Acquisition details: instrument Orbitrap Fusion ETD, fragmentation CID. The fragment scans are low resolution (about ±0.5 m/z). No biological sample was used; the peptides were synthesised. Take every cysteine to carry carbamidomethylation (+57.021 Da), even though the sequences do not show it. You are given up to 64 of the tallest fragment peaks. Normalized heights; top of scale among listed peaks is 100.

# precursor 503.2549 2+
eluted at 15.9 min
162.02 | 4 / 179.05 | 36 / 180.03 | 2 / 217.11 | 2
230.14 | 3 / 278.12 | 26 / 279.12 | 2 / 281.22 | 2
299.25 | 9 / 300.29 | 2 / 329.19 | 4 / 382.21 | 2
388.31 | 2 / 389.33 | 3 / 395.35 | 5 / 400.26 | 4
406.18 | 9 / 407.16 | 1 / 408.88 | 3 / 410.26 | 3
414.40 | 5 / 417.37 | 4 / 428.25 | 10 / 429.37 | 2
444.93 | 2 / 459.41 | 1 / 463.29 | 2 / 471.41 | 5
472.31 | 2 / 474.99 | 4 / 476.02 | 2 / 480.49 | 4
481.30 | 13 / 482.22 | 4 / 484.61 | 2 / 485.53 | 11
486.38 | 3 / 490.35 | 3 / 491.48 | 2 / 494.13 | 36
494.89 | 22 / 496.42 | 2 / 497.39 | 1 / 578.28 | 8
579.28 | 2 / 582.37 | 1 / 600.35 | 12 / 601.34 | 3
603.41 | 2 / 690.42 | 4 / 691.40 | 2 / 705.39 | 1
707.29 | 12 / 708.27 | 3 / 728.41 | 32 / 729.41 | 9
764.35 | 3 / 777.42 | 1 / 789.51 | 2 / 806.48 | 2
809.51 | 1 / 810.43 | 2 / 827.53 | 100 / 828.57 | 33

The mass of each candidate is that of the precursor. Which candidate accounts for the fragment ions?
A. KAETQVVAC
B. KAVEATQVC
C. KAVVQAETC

B, which is KAVEATQVC.

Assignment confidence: 99%
What each peak is:
b8 827.53
y1 179.05
precursor-H2O²⁺ 494.13
b8 iso1 828.57
b7 728.41
y2 278.12
b5-H2O 481.30
y6 707.29
b6 600.35
b4 428.25
b3 299.25
b7 iso1 729.41
y3 406.18
y5 578.28
y1-NH3 162.02
a4 400.26
b6 iso1 601.34
b4-H2O 410.26
y6 iso1 708.27
b4 iso1 429.37
y5 iso1 579.28
y7 806.48
y3 iso1 407.16